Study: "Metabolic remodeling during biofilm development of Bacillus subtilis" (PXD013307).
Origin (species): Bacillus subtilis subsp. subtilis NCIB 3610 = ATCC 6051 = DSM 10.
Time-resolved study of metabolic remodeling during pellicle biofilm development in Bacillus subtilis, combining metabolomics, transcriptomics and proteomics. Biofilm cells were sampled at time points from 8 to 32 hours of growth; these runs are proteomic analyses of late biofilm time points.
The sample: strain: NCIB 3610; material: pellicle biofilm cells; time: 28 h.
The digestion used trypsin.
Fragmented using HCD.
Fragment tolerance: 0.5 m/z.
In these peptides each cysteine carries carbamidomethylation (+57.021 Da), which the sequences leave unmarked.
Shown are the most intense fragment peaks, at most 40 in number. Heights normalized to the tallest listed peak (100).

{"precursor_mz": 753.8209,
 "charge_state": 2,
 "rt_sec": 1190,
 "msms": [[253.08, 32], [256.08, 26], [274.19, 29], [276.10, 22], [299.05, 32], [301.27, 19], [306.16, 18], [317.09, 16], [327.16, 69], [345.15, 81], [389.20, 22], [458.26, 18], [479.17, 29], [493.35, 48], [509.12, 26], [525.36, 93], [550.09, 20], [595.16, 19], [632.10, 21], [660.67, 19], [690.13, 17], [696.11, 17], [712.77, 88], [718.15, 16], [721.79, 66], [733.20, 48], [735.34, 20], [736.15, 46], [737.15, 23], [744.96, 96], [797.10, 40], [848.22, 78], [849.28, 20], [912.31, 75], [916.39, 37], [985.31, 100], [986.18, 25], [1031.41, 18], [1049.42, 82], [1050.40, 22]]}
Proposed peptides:
  EGSAIHDTMNM(+15.99)ER - 60%
  EGSAIHDTM(+15.99)NMER - 40%
Too few site-determining ions to place the modification firmly.
Protein's organism: Bacillus subtilis
Fragment assignments, assuming the first: y5+ = 696.11, y6+ = 797.10, y7+ = 912.31, y8+ = 1049.42, y8++ = 525.36, y11++ = 660.67, b3+ = 274.19, b4+ = 345.15, b5+ = 458.26, b6+ = 595.16, y8-H2O+ = 1031.41, b3-H2O+ = 256.08, b4-H2O+ = 327.16, a4+ = 317.09, prec-H2O++ = 744.96, y8+ iso1 = 1050.40